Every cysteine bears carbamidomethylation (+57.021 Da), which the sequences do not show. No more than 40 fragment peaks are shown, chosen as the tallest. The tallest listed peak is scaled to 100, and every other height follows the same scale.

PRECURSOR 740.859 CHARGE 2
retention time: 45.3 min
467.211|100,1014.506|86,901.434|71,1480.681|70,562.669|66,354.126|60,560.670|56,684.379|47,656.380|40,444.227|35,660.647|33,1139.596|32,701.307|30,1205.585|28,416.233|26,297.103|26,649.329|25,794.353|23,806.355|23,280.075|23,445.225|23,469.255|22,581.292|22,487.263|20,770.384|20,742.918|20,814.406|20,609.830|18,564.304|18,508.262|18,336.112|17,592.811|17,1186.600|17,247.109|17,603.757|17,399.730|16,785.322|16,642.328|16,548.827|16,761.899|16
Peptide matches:
- IMQAPCTVIIGYD - confident, 99%
Chemical formula: C65H105N15O20S2; Matched intensity: 37%; Bond coverage: 6 of 12; Protein match: Putative NADH dehydrogenase/NAD(P)H nitroreductase CCNA_00059 (CCNA_00059, B8GXF0); Protein's organism: Caulobacter vibrioides; Precursor neutral mass: 1479.703 Da
Identified fragments:
ion	m/z
y2	297.103
y3-H2O	336.112
y3	354.126
a4	416.233
b4	444.227
y4	467.211
b6	701.307
b7-NH3	785.322
b8	901.434
b9	1014.506

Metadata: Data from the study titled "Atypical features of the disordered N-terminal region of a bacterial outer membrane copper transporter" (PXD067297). This sample is of Caulobacter vibrioides NA1000 origin. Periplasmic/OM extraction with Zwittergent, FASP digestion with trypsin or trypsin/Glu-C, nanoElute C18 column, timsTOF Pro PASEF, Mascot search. Recorded for this sample: strain: NA1000; medium: PYE. The proteins had been digested by trypsin. Instrument used: timsTOF Pro.